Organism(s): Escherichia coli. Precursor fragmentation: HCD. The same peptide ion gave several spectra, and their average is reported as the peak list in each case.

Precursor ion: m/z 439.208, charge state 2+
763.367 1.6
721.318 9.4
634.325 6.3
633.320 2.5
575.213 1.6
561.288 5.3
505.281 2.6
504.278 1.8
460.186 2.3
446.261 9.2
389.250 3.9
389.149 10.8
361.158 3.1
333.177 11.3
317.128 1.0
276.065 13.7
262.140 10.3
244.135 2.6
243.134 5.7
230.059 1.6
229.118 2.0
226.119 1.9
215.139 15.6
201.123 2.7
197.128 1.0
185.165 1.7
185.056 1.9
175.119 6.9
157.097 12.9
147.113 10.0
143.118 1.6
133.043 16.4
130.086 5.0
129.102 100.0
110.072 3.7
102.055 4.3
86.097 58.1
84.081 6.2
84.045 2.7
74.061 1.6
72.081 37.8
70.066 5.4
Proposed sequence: GVC(+57.02)DLADK
Match confidence: 99%
Runners-up: none found
Molecular formula: C35H60N10O14S; Explained intensity: 80%; Cleavages seen: 6 of 7; From protein: 2-amino-3-ketobutyrate coenzyme A ligase (kbl, P0AB77); Location: 195-202
Annotation:
72.081  imm. V
84.081  imm. K-NH3
86.097  imm. L/I
129.102  a2
130.086  y1-NH3
133.043  imm. C(cam)
147.113  y1
157.097  b2
201.123  DL-CO internal
229.118  DL internal
262.140  y2
276.065  C(+57.02)D internal
317.128  b3
333.177  y3
389.149  C(+57.02)DL internal
446.261  y4
460.186  C(+57.02)DLA internal
561.288  y5
721.318  y6